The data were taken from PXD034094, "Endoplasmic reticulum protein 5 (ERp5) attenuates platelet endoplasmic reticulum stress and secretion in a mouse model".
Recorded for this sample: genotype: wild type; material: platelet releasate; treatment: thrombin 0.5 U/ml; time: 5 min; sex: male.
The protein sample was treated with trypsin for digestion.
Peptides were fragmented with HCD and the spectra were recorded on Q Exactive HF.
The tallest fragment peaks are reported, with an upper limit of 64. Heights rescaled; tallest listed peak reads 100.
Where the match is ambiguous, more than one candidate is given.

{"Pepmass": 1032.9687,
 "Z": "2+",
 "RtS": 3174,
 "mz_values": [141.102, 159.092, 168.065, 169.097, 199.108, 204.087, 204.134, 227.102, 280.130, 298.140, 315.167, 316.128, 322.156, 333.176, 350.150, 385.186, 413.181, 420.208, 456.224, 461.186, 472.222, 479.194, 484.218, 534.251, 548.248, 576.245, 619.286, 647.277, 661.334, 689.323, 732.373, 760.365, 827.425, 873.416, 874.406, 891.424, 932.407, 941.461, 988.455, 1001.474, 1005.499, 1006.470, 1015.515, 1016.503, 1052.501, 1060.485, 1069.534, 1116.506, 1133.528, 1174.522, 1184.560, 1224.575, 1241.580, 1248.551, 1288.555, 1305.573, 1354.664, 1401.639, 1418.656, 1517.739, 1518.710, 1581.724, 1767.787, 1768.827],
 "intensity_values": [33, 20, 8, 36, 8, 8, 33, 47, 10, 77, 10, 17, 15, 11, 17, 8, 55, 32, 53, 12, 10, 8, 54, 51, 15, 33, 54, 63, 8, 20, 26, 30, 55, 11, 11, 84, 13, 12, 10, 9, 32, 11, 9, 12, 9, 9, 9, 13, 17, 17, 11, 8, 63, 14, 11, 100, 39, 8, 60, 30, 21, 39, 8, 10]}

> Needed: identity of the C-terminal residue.
Lysine (K).

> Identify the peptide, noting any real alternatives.
  APEWYIGDQNPM(+15.99)LNSEGK: 99%

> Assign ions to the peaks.
141.102 (a2); 159.092 (W immonium); 169.097 (b2); 199.108 (internal PE-CO); 204.134 (y2); 227.102 (internal PE); 280.130 (b3-H2O); 298.140 (b3); 315.167 (y3-H2O); 316.128 (internal EW); 322.156 (internal WY-CO); 333.176 (y3); 350.150 (internal WY); 413.181 (internal PEW); 420.208 (y4); 456.224 (a4); 472.222 (internal NPM(+15.99)L); 479.194 (internal EWY); 484.218 (b4); 534.251 (y5); 576.245 (internal PEWY); 619.286 (a5); 647.277 (b5); 689.323 (internal PEWYI); 732.373 (a6); 760.365 (b6); 827.425 (y8-CH4SO); 873.416 (y8-H2O); 891.424 (y8); 932.407 (b8); 941.461 (y9-CH4SO); 1116.506 (y10-NH3); 1133.528 (y10); 1174.522 (b10); 1184.560 (y11-CH4SO); 1241.580 (y12-CH4SO); 1248.551 (y11); 1288.555 (y12-NH3); 1305.573 (y12); 1354.664 (y13-CH4SO); 1401.639 (y13-NH3); 1418.656 (y13); 1581.724 (y14); 1767.787 (y15)

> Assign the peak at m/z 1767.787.
The peak at m/z 1767.787 comes from y15, that is, the last 15 residues (WYIGDQNPMLNSEGK), charge 1+.